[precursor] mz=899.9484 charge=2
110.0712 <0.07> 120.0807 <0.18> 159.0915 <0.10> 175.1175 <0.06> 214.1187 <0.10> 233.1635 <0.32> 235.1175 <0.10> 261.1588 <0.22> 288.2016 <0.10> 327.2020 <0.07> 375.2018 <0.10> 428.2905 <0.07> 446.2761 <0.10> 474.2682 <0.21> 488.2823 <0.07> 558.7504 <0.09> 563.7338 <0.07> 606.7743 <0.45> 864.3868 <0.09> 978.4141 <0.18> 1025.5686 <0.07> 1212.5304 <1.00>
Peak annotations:
1212.53 y10
606.77 y10²⁺
233.16 a2
261.16 b2
474.27 b5
120.08 imm F
978.41 y8
214.12 internal VGG
288.20 y2
446.28 a5
235.12 internal PH
864.39 y7
110.07 imm H
327.20 internal VGGI
175.12 y1
Call: IFVGGIPHNC[Carbamidomethyl]GETELR (fairly confident, 90%)
Mods: carbamidomethylation on C10; Molecular formula: C78H123N23O24S; Calculated mass: 1797.8832 Da; Matched intensity: 85%; Bond coverage: 7 of 15; Observed mass: 1797.882 Da; Residues whose order the peaks leave open: I1-F2, V3-G5, P7-H8, C10-E14

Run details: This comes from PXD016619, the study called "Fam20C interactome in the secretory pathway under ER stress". Source species: Homo sapiens. Conditions of this sample: strain: HepG2; material: cells; genotype: FLAG-tagged Fam20C overexpression; extract: anti-FLAG immunoprecipitation, in-gel digest. Protein digestion was performed with trypsin. Instrument: Q Exactive; fragmentation: HCD.